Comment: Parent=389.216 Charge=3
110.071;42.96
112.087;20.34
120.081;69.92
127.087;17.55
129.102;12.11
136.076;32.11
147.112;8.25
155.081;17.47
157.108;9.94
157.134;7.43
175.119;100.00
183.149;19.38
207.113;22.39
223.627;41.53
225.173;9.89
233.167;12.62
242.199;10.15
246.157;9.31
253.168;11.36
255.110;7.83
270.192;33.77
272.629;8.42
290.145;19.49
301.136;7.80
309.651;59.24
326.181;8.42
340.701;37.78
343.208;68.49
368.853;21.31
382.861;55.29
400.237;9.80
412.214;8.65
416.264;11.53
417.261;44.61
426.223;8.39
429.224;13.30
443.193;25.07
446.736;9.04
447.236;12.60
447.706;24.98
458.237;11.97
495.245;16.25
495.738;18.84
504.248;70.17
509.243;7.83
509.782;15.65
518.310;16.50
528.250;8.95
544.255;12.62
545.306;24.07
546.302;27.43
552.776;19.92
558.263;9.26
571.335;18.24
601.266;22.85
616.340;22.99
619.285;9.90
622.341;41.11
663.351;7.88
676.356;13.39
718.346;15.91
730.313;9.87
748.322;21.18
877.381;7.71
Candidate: FLRPGHDPAR
Confidence: 90%
Next best: none in contention
Modified residues: none
Calculated monoisotopic mass: 1164.6152 Da
Cleavages seen: 7 of 9
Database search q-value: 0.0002
Protein match: LLGL scribble cell polarity complex component 2 (LLGL2, A0AAA9SWS7)
Residues whose order the peaks leave open: L2-R3, P4-G5
What each peak is:
175.119 y_1
120.081 F immonium
343.208 y_3
417.261 b_3
110.071 H immonium
112.087 R-17 immonium
571.335 b_5
509.782 y_9(2+)
233.167 a_2
458.237 y_4
157.108 y_1-18
400.237 b_3-17
246.157 y_2
412.214 b_7(2+)
326.181 y_3-17

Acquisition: Source species: Bos taurus. Conditions of this sample: strain: Holstein; material: rumen epithelium. Digestion was done with trypsin. Instrument and fragmentation method: Q Exactive HF, HCD.